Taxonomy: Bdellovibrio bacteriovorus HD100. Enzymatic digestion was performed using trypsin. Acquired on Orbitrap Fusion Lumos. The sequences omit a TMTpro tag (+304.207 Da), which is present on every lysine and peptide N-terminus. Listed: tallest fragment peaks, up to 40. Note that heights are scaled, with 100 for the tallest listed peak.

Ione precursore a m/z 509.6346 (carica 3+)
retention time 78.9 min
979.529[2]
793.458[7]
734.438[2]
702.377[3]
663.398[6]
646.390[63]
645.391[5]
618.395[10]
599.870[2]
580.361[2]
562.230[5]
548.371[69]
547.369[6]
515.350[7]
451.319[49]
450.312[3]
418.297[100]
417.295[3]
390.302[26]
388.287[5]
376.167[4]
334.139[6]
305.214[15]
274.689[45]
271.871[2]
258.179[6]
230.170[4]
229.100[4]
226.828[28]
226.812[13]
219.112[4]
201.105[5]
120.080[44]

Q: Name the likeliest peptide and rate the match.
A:
- IPMFADPK (very strong, 99%)

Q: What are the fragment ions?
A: 120.08 is imm. F | 201.11 is internal PM-CO | 219.11 is internal FA | 229.10 is internal PM | 274.69 is y2 2+ | 305.21 is tag ion | 334.14 is internal FAD | 376.17 is internal PMF | 390.30 is a1 | 418.30 is b1 | 451.32 is y1 | 515.35 is b2 | 548.37 is y2 | 562.23 is internal PMFAD | 618.40 is a3 | 645.39 is y3-H2O | 646.39 is b3 | 663.40 is y3 | 734.44 is y4 | 793.46 is b4 | 979.53 is b6

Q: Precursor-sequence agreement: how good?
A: Calculated m/z: 509.6347; error: -0.3 ppm.

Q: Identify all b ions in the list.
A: b1, b2, b3, b4 and b6.